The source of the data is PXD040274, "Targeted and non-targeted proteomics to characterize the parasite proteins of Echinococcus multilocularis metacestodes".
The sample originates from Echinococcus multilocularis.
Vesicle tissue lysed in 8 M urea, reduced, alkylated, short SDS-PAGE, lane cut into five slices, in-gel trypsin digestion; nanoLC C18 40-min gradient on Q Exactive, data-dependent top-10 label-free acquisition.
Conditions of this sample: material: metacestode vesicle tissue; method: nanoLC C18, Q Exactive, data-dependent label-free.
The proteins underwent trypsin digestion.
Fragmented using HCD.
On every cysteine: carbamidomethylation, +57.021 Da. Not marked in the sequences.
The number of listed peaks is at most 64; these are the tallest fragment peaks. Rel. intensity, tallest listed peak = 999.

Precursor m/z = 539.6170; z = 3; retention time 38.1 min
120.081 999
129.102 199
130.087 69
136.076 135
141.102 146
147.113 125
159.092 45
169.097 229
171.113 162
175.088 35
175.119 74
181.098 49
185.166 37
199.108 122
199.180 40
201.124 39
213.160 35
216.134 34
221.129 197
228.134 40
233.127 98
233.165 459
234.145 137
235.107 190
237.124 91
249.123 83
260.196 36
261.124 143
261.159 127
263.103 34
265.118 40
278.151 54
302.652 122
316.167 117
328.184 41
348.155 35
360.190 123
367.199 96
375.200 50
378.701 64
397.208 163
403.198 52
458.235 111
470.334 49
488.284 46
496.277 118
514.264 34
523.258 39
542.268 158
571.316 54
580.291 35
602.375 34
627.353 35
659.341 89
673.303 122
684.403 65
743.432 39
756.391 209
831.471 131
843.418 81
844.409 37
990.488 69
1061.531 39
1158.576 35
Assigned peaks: imm. F 120.08, a2 233.17, int. PA 169.10, y6 756.39, y1-H2O 129.10, int. FS 235.11, y3 397.21, int. PA-CO 141.10, int. PY 261.12, y2 234.15, imm. Y 136.08, b2 261.16, y1 147.11, int. PYV 360.19, y3++ 199.11, y4 496.28, int. PAF 316.17, int. PY-CO 233.13, int. PTPA 367.20, y5 659.34, y7 843.42, y1-NH3 130.09, y8 990.49, y6++ 378.70, int. PAFS 403.20, int. PYVY 523.26, y9 1061.53, y10 1158.58, int. SPY 348.16, b6 627.35, int. PTPAF 514.26, y2-H2O 216.13
Top candidate: FIPTPAFSPYVYSK
Confidence in the match: 0.99
Modifications: none
Monoisotopic mass: 1615.8286 Da
Precursor mass error: +0.3 ppm
Cleavages seen: 11 of 13
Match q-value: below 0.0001
Taxon: Echinococcus multilocularis
Order not shown by the fragments: F1-I2, P3-T4
Another precursor seems to contribute: TFFLLPGER/2 at m/z 540.30, with y1 175.12, b2 249.12, y4 458.24, y5 571.32, y6 684.40, y7 831.47